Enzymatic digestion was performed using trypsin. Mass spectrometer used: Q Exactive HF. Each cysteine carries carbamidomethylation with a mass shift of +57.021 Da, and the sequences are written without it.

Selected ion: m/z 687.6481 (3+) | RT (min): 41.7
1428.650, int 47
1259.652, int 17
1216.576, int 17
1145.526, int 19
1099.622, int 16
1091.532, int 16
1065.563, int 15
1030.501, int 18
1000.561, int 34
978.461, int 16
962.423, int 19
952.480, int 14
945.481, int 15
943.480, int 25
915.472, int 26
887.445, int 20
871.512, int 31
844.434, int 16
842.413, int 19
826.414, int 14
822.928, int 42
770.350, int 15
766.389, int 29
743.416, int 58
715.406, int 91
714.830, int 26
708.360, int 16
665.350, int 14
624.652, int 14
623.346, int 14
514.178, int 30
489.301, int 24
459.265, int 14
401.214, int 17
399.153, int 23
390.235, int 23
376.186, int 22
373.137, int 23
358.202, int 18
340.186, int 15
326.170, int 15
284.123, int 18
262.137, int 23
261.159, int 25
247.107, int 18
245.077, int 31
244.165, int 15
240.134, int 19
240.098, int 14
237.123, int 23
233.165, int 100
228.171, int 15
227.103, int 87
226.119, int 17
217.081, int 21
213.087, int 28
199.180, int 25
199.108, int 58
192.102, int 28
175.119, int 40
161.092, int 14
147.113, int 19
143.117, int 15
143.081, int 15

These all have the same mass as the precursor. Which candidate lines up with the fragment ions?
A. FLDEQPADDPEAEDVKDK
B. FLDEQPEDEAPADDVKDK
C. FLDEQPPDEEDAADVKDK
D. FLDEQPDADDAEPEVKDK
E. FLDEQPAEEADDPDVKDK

D = FLDEQPDADDAEPEVKDK. b and y ions that find a matching peak: 10 for A, 9 for B, 8 for C, 15 for D and 8 for E.

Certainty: 99%
Labelled peaks: 147.113 [y1]; 233.165 [a2]; 261.159 [b2]; 262.137 [y2]; 284.123 [PDA internal]; 326.170 [PEV internal]; 358.202 [y6^2+]; 373.137 [DEQ internal]; 376.186 [b3]; 390.235 [y3]; 399.153 [PDAD internal]; 489.301 [y4]; 514.178 [PDADD internal]; 714.830 [y13^2+]; 715.406 [y6]; 770.350 [y14-17^2+]; 826.414 [y7-18]; 844.434 [y7]; 915.472 [y8]; 1030.501 [y9]; 1145.526 [y10]; 1216.576 [y11]; 1428.650 [y13]
Likely co-fragmented peptide: STPELGNTCVEKGNLANVR (3+), giving 175.119 [y1]; 459.265 [y4]; 743.416 [y7]; 871.512 [y8]; 1099.622 [y10]; 1259.652 [y11]